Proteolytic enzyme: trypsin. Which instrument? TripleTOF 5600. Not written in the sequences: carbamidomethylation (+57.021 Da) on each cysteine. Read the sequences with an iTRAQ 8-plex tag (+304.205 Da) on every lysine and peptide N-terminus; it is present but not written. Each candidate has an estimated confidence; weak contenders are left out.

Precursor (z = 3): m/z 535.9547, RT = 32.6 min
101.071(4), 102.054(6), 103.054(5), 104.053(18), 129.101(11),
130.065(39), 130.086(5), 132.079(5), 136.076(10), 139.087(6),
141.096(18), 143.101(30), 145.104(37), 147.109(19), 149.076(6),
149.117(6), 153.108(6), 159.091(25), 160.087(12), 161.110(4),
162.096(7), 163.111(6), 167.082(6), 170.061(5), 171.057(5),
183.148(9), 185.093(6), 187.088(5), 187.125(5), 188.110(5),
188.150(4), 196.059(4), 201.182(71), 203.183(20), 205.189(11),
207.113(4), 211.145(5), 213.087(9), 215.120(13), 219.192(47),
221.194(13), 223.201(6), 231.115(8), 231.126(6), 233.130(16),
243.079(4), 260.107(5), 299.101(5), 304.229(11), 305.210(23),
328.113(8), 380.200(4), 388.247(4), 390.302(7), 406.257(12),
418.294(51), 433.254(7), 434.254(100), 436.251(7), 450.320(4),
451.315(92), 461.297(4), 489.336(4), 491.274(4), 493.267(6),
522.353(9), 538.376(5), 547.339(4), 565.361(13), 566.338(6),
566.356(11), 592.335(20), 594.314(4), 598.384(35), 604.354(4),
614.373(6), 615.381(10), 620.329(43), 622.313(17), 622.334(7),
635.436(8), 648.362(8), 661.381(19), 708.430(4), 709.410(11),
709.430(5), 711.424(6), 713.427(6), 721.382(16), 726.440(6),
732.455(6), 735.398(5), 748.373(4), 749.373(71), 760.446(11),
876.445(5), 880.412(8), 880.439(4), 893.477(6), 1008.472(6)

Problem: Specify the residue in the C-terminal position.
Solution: K = lysine.

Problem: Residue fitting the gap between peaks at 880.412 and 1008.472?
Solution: A difference of 128.060 is observed; it matches glutamine (Q), residue mass 128.059.

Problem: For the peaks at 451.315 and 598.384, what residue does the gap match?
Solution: They sit 147.069 apart, and that matches phenylalanine (F) (residue mass 147.068).

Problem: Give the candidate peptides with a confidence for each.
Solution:
#1 EWEMQFK (prob. 0.98)

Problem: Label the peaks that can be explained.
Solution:
- 434.254: b1
- 451.315: y1
- 749.373: b3
- 620.329: b2
- 598.384: y2
- 159.091: immonium W
- 305.210: tag ion
- 592.335: a2
- 104.053: immonium M
- 721.382: a3
- 406.257: a1
- 709.410: y3-17
- 880.412: b4
- 1008.472: b5
- 726.440: y3
- 102.054: immonium E
- 101.071: immonium Q
- 708.430: y3-18

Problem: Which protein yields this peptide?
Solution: Membrane-associated progesterone receptor component 2 (Pgrmc2, Q80UU9), residues 179 to 185.

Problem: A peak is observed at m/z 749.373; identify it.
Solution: The peak at m/z 749.373 is assigned to b3, which represents the first 3 residues (EWE), charge 1+.